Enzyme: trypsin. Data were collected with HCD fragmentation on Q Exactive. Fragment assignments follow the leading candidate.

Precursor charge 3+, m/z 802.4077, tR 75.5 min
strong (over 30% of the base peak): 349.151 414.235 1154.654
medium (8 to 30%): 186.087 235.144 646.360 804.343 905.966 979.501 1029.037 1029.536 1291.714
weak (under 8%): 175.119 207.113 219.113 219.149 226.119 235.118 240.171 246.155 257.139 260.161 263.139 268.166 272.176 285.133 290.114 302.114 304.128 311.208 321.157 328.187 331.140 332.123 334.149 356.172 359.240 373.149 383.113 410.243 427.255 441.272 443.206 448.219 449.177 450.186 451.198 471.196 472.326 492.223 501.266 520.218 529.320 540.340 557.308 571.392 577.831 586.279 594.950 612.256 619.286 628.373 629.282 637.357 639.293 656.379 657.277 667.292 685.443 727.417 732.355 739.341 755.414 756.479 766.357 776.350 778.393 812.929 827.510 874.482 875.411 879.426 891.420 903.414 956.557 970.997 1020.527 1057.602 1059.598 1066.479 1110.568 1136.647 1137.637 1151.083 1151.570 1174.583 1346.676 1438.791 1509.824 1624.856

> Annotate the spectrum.
1154.654  y11
349.151  b3
979.501  y17²⁺
1029.536  y18²⁺ 13C
186.087  b2
1291.714  y12
1029.037  y18²⁺
905.966  y16²⁺
646.360  y12²⁺
235.144  YV-CO internal
1110.568  y19²⁺
827.510  y8
812.929  y15²⁺
1057.602  y10
332.123  b3-NH3
263.139  YV internal
448.219  b4
637.357  y12-H2O²⁺
520.218  FWDA internal
755.414  y14²⁺
1438.791  y13
331.140  b3-H2O
471.196  DAFH internal
956.557  y9
285.133  FH internal
472.326  y4
175.119  y1
235.118  HP internal
321.157  a3
1624.856  y15
356.172  AFH internal
1137.637  y11-NH3
1136.647  y11-H2O
577.831  y11²⁺
756.479  y7
373.149  WDA internal
685.443  y6
302.114  WD internal
359.240  y3
970.997  y17-NH3²⁺
1509.824  y14
246.155  y2
219.113  AF internal
257.139  FH-CO internal
571.392  y5
1020.527  y18-NH3²⁺

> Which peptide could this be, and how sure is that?
#1 NAYVFWDAFHPTEAANVIIAR 0.99

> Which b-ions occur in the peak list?
b2, b3 and b4.

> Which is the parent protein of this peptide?
GDSL esterase/lipase At1g29670 (At1g29670, Q9C7N4, Arabidopsis thaliana), residues 321 to 341 (shared; other genes: 2).

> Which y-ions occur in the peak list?
y1, y2, y3, y4, y5, y6, y7, y8, y9, y10, y11, y12, y13, y14, y15, y16, y17, y18 and y19.